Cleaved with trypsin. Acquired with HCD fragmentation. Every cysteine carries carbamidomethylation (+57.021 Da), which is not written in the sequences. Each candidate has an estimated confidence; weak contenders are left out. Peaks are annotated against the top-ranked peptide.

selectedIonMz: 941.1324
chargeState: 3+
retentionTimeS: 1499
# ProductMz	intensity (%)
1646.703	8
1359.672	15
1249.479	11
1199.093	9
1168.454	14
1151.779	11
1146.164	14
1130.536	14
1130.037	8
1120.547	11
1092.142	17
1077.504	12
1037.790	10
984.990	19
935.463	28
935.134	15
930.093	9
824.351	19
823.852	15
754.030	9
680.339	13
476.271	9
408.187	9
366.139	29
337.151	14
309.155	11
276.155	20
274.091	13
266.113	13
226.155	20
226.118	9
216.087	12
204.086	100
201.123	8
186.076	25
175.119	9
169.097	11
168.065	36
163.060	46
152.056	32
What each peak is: 276.155: y2 +KE; 476.271: y4 +TV; 1120.547: y10; 1359.672: y13 +PAA; 680.339: y13 2+; 1199.093: y23 2+; 266.113: b3-NH3; 337.151: b4-NH3; 408.187: b5-NH3; 935.134: parent-H2O 3+; 935.463: parent-NH3 3+; 226.118: GPA internal
Assignment: QGPAASAEEPKPVEAPAANSDQTVTVKE
Confidence in the match: weak, 60%
Observed mass: 2820.375 Da